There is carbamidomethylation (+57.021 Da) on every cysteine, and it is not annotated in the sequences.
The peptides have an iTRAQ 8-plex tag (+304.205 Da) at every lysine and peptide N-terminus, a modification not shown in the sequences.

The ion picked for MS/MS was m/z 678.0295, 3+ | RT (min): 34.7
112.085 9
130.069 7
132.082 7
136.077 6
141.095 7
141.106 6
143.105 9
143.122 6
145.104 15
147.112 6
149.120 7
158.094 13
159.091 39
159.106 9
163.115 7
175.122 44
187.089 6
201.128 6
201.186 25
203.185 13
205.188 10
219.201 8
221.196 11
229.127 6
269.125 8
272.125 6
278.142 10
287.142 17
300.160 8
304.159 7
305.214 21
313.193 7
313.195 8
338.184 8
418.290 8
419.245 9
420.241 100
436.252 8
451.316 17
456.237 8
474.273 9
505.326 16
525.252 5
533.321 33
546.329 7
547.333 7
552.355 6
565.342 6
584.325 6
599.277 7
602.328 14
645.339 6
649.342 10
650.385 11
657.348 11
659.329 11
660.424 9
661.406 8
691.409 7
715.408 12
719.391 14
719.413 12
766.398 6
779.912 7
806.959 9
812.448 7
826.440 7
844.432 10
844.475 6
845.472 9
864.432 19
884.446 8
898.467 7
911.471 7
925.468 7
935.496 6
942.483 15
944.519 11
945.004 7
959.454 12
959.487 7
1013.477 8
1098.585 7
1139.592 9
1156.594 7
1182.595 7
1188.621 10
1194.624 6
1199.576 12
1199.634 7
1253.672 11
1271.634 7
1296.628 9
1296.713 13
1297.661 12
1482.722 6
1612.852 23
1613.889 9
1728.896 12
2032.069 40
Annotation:
175.12  y1
304.16  y2
474.27  y4
602.33  y5
715.41  y6
959.49  y8
657.35  y11 2+
1612.85  y13
420.24  b1
533.32  b2
719.41  b3
1188.62  b7
659.33  b8 2+
779.91  b10 2+
1728.90  b12
158.09  y1-NH3
229.13  y4-NH3 2+
584.33  y5-H2O
826.44  y7-H2O
1482.72  y12-NH3
505.33  a2
691.41  a3
599.28  int PTRDE
159.09  W immonium
305.21  cleaved tag
Putative peptide: DIWPTRDEIQAVER [99%]
Modifications: only the fixed ones; Mass error: -1.2 ppm; Share of listed intensity explained: 38%; Backbone bonds with an ion: 10 of 13; Protein: Iron-responsive element-binding protein 1 (ACO1, A0ABI7X6T6); Protein positions: 621-634; Precursor neutral mass: 2031.067 Da; Order not fixed by the main ion series: P4-R6, A11-V12

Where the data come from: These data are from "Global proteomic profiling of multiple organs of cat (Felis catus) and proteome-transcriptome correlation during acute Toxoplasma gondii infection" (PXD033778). Biological source: Felis catus. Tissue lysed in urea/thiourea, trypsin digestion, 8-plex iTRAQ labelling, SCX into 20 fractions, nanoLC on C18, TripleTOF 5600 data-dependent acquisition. Sample conditions: time: 7 days post-infection. Digested with trypsin. Acquired on TripleTOF 5600.